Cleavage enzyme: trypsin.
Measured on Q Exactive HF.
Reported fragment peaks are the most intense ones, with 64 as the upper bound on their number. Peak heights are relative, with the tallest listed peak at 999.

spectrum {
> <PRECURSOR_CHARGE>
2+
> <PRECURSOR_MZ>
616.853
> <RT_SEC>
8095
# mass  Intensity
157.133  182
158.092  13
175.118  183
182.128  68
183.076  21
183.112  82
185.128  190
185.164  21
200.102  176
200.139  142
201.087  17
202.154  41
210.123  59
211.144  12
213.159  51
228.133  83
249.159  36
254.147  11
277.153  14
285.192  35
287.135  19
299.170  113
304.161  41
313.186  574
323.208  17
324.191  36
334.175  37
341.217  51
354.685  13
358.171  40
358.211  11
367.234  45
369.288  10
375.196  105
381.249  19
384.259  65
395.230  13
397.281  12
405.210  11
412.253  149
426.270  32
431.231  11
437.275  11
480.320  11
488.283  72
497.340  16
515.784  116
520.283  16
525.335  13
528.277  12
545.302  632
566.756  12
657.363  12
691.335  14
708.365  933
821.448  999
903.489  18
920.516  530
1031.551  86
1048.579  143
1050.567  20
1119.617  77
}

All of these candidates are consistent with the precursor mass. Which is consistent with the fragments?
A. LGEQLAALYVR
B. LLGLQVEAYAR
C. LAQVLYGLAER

The answer is C, LAQVLYGLAER. A count of matched b and y ions gives 2 for A, 6 for B and 15 for C.

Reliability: 0.99
Fragment matches: 157.13: a2, 158.09: y1-NH3, 175.12: y1, 183.08: internal AE-H2O, 185.13: b2, 185.16: internal VL-CO, 200.10: internal AQ, 200.14: internal QV-CO, 201.09: internal AE, 213.16: internal VL, 228.13: internal QV, 249.16: internal LY-CO, 277.15: internal LY, 285.19: a3, 287.14: y2-NH3, 299.17: internal AQV, 304.16: y2, 313.19: b3, 334.18: internal LYG, 341.22: internal QVL, 354.69: y6++, 358.17: y3-NH3, 375.20: y3, 384.26: a4, 395.23: b4-NH3, 405.21: internal YGLA, 412.25: b4, 488.28: y4, 497.34: a5, 515.78: y9-H2O++, 525.34: b5, 528.28: y5-NH3, 545.30: y5, 691.34: y6-NH3, 708.37: y6, 821.45: y7, 903.49: y8-NH3, 920.52: y8, 1031.55: y9-NH3, 1048.58: y9, 1119.62: y10